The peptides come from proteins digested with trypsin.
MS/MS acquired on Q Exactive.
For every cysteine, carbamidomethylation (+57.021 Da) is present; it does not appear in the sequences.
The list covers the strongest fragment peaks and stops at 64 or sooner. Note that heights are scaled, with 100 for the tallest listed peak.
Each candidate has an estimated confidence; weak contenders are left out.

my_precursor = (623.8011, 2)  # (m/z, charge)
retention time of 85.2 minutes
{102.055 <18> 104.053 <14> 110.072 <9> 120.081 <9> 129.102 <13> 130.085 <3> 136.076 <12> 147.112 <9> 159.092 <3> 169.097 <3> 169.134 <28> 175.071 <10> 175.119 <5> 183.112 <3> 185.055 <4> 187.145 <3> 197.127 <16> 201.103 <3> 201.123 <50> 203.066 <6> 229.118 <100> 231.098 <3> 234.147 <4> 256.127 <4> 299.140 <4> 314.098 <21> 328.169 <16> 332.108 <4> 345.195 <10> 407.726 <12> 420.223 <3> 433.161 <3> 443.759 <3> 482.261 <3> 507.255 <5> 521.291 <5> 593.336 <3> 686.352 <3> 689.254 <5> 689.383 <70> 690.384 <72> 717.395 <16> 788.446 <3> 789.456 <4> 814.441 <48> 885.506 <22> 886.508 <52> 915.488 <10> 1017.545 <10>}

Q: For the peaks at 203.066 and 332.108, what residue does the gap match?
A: They sit 129.042 apart, and that matches glutamate (E) (residue mass 129.043).

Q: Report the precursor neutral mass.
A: The value is 1245.588 Da, the product of (m/z − 1.00728) and 2.

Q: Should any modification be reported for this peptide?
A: The answer is no.

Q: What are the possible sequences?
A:
1) DSETPPLSSWK: very strong

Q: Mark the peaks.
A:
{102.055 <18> [imm. E] 104.053 <14> [unknown] 110.072 <9> [unknown] 120.081 <9> [unknown] 129.102 <13> [y1-H2O] 130.085 <3> [y1-NH3] 136.076 <12> [unknown] 147.112 <9> [y1] 159.092 <3> [imm. W] 169.097 <3> [unknown] 169.134 <28> [unknown] 175.071 <10> [a2] 175.119 <5> [unknown] 183.112 <3> [unknown] 185.055 <4> [b2-H2O] 187.145 <3> [unknown] 197.127 <16> [unknown] 201.103 <3> [unknown] 201.123 <50> [unknown] 203.066 <6> [b2] 229.118 <100> [unknown] 231.098 <3> [unknown] 234.147 <4> [unknown] 256.127 <4> [unknown] 299.140 <4> [unknown] 314.098 <21> [b3-H2O] 328.169 <16> [unknown] 332.108 <4> [b3] 345.195 <10> [unknown] 407.726 <12> [y7^2+] 420.223 <3> [y3] 433.161 <3> [unknown] 443.759 <3> [unknown] 482.261 <3> [PPLSS internal] 507.255 <5> [y4] 521.291 <5> [unknown] 593.336 <3> [unknown] 686.352 <3> [unknown] 689.254 <5> [unknown] 689.383 <70> [unknown] 690.384 <72> [unknown] 717.395 <16> [y6] 788.446 <3> [unknown] 789.456 <4> [unknown] 814.441 <48> [y7] 885.506 <22> [unknown] 886.508 <52> [unknown] 915.488 <10> [y8] 1017.545 <10> [unknown]}

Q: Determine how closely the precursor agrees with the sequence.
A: The error is -0.1 ppm, given a calculated m/z of 623.8011.